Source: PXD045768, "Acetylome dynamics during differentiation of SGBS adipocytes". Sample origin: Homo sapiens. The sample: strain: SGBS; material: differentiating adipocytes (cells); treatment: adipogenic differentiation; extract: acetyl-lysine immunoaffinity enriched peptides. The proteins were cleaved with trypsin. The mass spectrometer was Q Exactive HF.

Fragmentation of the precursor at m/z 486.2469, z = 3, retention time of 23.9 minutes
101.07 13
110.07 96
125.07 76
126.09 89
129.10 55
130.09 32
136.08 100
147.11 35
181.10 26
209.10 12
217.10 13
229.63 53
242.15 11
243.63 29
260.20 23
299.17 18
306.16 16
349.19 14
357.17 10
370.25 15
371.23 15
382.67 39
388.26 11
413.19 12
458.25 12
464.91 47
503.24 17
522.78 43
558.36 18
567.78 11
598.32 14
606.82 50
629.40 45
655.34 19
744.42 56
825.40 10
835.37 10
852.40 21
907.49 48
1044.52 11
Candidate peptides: {"M[Oxidation]PPAHYDAK[Acetyl]QLK": "very high"}
Mods: oxidation on M1 and acetylation on K9
Calculated mass: 1455.7180 Da
Intensity explained: 76%
Backbone bonds with an ion: 10 of 11
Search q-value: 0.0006
Protein match: Annexin A6 (ANXA6, P08133)
Position in protein: 434-445
Specificity: one end was not made by the enzyme
Stretches of unproven order: P3-A4
Fragment annotation: 101.07 is imm. Q; 110.07 is imm. H; 126.09 is imm. K(ac)-NH3; 129.10 is y1-H2O; 130.09 is y1-NH3; 136.08 is imm. Y; 147.11 is y1; 181.10 is b2-CH4SO; 209.10 is int. AH; 217.10 is a2; 242.15 is int. AK[Acetyl]; 260.20 is y2; 299.17 is int. K[Acetyl]Q; 306.16 is int. PAH; 349.19 is b4-CH4SO; 357.17 is int. DAK[Acetyl]; 371.23 is y3-NH3; 388.26 is y3; 413.19 is b4; 464.91 is precursor-CH4SO+++; 522.78 is y8++; 558.36 is y4; 598.32 is y10-NH3++; 606.82 is y10++; 629.40 is y5; 655.34 is y11++; 744.42 is y6; 907.49 is y7